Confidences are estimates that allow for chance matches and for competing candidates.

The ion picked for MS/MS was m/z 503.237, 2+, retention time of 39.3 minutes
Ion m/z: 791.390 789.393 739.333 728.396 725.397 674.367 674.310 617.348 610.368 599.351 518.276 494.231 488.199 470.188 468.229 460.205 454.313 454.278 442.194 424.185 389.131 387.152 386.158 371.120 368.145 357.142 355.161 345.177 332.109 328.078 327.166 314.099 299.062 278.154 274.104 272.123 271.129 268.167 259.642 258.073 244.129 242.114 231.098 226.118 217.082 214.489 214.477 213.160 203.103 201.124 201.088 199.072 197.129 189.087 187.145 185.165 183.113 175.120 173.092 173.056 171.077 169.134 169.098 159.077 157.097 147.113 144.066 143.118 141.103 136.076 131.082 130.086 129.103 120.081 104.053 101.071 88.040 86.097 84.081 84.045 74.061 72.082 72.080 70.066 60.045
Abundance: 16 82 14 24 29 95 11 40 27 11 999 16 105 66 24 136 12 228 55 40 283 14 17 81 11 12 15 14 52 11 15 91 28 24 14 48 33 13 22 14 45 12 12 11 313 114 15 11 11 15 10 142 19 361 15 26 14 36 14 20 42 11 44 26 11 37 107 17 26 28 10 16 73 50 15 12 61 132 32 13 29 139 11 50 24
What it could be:
* DTDGVPM[Oxidation]VR	99%
Modified residues: oxidation on M7; Intensity explained: 73%; Source protein: 6-phosphogluconate dehydrogenase, decarboxylating (CNAG_07561, J9VI11); Location: 245-253; Precursor neutral mass: 1004.459 Da; Order not fixed by the main ion series: D1-T2, P6-V8
Assignments:
* 175.12 = y1
* 518.28 = y4
* 259.64 = y4²⁺
* 617.35 = y5
* 674.37 = y6
* 789.39 = y7
* 217.08 = b2
* 332.11 = b3
* 389.13 = b4
* 488.20 = b5
* 454.28 = y4-CH4SO
* 610.37 = y6-CH4SO
* 725.40 = y7-CH4SO
* 199.07 = b2-H2O
* 314.10 = b3-H2O
* 371.12 = b4-H2O
* 470.19 = b5-H2O
* 88.04 = a1
* 189.09 = a2
* 460.21 = a5
* 494.23 = p-H2O²⁺
* 129.10 = internal GV-CO
* 157.10 = internal GV
* 169.13 = internal VP-CO
* 173.06 = internal DG
* 197.13 = internal VP
* 272.12 = internal DGV
* 274.10 = internal TDG
* 70.07 = imm P
* 72.08 = imm V
* 74.06 = imm T
* 104.05 = imm M

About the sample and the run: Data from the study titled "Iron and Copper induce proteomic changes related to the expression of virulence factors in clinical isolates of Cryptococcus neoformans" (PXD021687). Sample origin: Cryptococcus neoformans VNI. Sample conditions: strain: clinical isolate 2807 (VNI); material: cytoplasmic protein extract of yeast cells; medium: minimal medium. The digestion used trypsin. Analysis was carried out on Q Exactive HF.